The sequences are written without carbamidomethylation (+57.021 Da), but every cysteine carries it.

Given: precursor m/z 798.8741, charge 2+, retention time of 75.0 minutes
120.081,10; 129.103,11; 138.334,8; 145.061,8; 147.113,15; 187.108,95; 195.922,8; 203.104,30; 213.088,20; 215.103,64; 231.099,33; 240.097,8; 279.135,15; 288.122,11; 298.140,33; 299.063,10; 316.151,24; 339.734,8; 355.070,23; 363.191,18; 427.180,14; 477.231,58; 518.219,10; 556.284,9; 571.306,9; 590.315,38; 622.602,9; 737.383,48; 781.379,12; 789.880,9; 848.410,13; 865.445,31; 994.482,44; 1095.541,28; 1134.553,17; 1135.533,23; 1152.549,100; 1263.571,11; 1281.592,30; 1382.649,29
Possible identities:
1. DVTEGTEQFINSEK: 99%
Molecular formula: C67H105N17O28 | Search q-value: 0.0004 | Protein: trypsin (prss1, Q561Z7) | Precursor neutral mass: 1595.734 Da | Stretches of unproven order: D1-V2, S12-E13
Peaks accounted for: 1152.549 is y_10; 187.108 is a_2; 215.103 is b_2; 477.231 is y_4; 737.383 is y_6; 994.482 is y_8; 590.315 is y_5; 298.140 is b_3-18; 231.099 is int(TE); 865.445 is y_7; 1281.592 is y_11; 203.104 is int(TE-28); 1382.649 is y_12; 1095.541 is y_9; 316.151 is b_3; 1135.533 is y_10-17; 213.088 is int(TE-18); 363.191 is y_3; 1134.553 is y_10-18; 147.113 is y_1; 427.180 is b_4-18; 848.410 is y_7-17; 1263.571 is y_11-18; 288.122 is int(TEG); 129.103 is y_1-18; 120.081 is imm F; 789.880 is prec-18(2+)

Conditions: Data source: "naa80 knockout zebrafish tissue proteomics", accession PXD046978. The sample originates from Danio rerio. The sample: material: gut; genotype: wild type. Enzyme: trypsin. Instrument = Orbitrap Exploris 480; fragmentation = HCD.